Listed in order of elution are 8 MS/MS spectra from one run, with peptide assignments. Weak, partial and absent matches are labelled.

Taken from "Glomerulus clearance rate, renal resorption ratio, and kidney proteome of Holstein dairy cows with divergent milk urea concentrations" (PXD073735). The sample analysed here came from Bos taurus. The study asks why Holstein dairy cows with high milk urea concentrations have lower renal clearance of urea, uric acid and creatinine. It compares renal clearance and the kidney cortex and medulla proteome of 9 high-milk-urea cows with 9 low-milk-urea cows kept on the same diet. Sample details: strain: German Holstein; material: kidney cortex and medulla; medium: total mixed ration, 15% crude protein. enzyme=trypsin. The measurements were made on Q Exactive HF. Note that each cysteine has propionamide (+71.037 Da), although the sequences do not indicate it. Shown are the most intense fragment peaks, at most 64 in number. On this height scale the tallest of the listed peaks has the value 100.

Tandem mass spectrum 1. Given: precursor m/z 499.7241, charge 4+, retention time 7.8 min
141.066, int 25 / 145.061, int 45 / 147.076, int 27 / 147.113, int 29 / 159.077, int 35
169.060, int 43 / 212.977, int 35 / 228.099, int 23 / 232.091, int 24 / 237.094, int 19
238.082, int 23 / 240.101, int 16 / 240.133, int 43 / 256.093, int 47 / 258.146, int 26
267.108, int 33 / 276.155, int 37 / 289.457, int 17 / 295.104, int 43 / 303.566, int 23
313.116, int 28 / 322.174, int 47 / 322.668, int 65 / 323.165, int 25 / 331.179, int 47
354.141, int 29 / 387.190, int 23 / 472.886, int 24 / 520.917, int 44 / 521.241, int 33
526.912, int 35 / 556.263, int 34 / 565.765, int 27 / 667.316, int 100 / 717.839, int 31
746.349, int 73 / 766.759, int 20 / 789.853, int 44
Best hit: EGSGSSGTGEQKDN[Deamidated]QKEEK - low, 60% / EGSGSSGTGEQ[Deamidated]KDNQKEEK - very low, 15% / EGSGSSGTGEQKDNQ[Deamidated]KEEK - very low, 15%
Precursor neutral mass: 1994.867 Da
Peak identities for the leading candidate:
ion	m/z
y1	147.113
y2	276.155
y5++	331.179
y11++	667.316
y12++	717.839
y13++	746.349
y14+++	526.912
y2-H2O	258.146
y3-H2O	387.190
y5-H2O++	322.174
y5-NH3++	322.668
y9-NH3++	565.765
b2-H2O	169.060
b3-H2O	256.093
b4-H2O	313.116
a2	159.077
internal-GS	145.061
internal-SGS	232.091

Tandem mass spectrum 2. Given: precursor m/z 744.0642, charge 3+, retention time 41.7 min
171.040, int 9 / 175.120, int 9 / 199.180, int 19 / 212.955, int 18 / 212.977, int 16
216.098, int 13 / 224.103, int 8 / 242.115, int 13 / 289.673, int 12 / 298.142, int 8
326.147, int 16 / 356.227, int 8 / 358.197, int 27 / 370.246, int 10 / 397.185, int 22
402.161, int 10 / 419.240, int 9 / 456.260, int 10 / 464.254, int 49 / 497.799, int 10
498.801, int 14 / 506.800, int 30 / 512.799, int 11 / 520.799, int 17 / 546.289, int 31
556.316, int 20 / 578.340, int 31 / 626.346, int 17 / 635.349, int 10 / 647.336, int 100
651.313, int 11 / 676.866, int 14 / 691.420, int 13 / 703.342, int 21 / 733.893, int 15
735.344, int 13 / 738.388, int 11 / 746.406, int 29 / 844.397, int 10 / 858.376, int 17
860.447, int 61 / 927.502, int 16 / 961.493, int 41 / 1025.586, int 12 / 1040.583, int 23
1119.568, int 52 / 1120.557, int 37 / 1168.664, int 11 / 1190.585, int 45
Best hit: unidentified
Precursor neutral mass: 2229.171 Da

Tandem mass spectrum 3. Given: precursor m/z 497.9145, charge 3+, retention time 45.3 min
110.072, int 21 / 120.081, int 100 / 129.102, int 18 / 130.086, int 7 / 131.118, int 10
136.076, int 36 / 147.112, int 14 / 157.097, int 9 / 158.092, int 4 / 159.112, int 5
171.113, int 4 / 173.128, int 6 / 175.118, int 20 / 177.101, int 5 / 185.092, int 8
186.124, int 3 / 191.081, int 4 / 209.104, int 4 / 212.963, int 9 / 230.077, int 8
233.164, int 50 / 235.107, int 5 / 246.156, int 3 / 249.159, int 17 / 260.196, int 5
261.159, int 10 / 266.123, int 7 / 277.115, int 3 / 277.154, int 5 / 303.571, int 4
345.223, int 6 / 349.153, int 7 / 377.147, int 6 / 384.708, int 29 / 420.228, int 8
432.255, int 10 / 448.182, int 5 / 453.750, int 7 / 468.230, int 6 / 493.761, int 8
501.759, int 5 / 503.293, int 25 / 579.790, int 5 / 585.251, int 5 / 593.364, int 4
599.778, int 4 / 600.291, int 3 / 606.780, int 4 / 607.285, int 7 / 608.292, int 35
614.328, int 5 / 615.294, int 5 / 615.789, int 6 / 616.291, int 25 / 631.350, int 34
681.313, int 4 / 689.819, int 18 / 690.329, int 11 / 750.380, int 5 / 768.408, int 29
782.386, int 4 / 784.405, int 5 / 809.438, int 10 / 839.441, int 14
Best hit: no reliable match
Precursor neutral mass: 1490.722 Da

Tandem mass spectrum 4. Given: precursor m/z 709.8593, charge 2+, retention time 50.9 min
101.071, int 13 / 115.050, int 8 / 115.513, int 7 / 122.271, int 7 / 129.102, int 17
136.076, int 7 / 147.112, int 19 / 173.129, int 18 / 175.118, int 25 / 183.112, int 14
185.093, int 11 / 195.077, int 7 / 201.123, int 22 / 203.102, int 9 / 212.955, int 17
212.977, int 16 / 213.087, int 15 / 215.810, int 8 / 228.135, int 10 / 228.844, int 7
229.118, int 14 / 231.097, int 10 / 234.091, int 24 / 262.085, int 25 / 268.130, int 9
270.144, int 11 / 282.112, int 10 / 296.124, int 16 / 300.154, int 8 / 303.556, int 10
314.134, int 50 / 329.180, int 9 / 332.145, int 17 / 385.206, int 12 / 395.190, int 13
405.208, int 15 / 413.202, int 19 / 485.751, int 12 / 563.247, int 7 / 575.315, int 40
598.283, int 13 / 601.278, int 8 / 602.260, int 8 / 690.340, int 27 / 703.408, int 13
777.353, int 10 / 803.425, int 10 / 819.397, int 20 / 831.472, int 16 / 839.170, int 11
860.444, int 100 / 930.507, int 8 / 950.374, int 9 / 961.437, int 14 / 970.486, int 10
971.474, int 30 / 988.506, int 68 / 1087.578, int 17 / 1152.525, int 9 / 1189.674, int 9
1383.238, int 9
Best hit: ETTVQGLDGLSE[Methyl]R - high, 90%
Precursor neutral mass: 1417.704 Da
Peak identities:
ion	m/z
y1	175.118
y3	405.208
y5	575.315
y6	690.340
y7	803.425
y8	860.444
y9	988.506
y10	1087.578
b2	231.097
b3	332.145
y9-H2O	970.486
y9-NH3	971.474
y9-H2O++	485.751
b2-H2O	213.087
b3-H2O	314.134
b4-H2O	413.202
b6-H2O	598.283
a2	203.102
internal-TV-CO	173.129
internal-TV-H2O	183.112
internal-TV	201.123
internal-VQ	228.135
internal-LD	229.118
internal-TVQ	329.180
imm Q	101.071

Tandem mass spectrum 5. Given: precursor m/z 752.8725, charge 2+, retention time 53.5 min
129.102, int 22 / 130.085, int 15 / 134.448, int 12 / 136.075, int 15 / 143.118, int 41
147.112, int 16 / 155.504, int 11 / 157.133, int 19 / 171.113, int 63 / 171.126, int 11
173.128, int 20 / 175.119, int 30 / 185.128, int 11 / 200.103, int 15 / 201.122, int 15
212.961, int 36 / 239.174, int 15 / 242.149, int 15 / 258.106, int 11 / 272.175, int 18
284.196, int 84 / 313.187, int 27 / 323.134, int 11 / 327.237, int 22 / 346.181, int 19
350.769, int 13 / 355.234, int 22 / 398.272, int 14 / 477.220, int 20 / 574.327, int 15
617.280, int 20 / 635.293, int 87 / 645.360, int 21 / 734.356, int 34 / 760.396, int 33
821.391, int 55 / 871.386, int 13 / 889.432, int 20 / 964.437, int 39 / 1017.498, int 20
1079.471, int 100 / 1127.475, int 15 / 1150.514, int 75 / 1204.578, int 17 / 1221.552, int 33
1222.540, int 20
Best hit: GILAADE[Methyl]SVGTMGNR - high, 90%
Precursor neutral mass: 1503.730 Da
Peak identities:
ion	m/z
y1	175.119
y3	346.181
y4	477.220
y6	635.293
y7	734.356
y8	821.391
y9	964.437
y10	1079.471
y11	1150.514
y12	1221.552
b2	171.113
b3	284.196
b4	355.234
y6-H2O	617.280
a2	143.118
a4	327.237
internal-LA-CO	157.133
internal-LA	185.128
internal-AAD	258.106

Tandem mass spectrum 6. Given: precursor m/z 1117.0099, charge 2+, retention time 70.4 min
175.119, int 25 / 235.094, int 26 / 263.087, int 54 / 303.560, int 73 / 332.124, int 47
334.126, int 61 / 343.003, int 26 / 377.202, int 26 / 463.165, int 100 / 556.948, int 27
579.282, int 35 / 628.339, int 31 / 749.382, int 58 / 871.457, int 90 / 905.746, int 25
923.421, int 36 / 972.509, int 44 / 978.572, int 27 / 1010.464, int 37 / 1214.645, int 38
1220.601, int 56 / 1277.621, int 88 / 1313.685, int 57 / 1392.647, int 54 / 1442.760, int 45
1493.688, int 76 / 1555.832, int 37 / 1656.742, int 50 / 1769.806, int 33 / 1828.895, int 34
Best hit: MMAEIYTN[Deamidated]GPISCGIMATEK with an M+1 precursor - high, 90%
Precursor neutral mass: 2232.005 Da (M+1 peak)
Peak identities:
ion	m/z
y3	377.202
y5	579.282
y7	749.382
y8	923.421
y9	1010.464
y11	1220.601
y12	1277.621
y13	1392.647
y14	1493.688
y15	1656.742
b2	263.087
b3	334.126
b4	463.165
a2	235.094
internal-MAE	332.124

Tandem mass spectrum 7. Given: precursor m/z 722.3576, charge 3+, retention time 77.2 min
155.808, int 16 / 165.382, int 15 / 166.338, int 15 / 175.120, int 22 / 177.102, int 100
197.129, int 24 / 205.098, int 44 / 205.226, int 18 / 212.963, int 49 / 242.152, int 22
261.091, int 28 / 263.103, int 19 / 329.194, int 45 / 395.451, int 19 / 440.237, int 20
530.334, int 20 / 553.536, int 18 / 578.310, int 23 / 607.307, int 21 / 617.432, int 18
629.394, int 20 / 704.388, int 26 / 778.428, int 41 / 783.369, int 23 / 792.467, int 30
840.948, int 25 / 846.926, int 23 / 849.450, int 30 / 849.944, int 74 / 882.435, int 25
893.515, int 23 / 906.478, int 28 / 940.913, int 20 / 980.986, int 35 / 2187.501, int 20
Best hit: GFFDPNTHENLTYVQ[Deamidated]LLR - high, 85%
Precursor neutral mass: 2164.051 Da
Peak identities:
ion	m/z
y1	175.120
y4	530.334
y5	629.394
y6	792.467
y7	893.515
y14++	849.944
y16++	980.986
b2	205.098
y14-H2O++	840.948
a2	177.102

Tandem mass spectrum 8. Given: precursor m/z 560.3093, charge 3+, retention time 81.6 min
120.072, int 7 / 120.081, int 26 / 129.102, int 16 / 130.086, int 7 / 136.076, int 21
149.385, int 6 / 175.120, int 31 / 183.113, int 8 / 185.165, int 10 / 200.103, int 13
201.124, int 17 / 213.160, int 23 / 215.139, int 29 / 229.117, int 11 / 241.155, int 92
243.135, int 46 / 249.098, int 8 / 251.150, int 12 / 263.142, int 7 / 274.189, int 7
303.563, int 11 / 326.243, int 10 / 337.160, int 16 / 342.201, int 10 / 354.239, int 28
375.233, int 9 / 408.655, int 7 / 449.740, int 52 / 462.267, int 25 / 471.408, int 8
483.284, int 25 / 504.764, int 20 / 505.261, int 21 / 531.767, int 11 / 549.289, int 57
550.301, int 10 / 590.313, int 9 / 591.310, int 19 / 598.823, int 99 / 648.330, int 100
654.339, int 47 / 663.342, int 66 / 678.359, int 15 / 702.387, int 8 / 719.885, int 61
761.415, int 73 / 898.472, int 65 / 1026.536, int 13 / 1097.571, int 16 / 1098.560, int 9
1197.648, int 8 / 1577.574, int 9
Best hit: [Formyl]-LVLEVAQHLGESTVR - moderate, 80%
Precursor neutral mass: 1677.906 Da
Peak identities:
ion	m/z
y1	175.120
y2	274.189
y3	375.233
y4	462.267
y5	591.310
y6	648.330
y7	761.415
y8	898.472
y8++	449.740
y9	1026.536
y10	1097.571
y10++	549.289
y11++	598.823
y12++	663.342
y13++	719.885
b2	241.155
b3	354.239
b4	483.284
y9-H2O++	504.764
y9-NH3++	505.261
y11-NH3++	590.313
y12-H2O++	654.339
a2	213.160
a3	326.243
internal-TV-H2O	183.113
internal-AQ	200.103
internal-TV	201.124
internal-LE-CO	215.139
internal-EV	229.117
internal-LE	243.135
internal-HL	251.150
internal-AQH	337.160
internal-VLE	342.201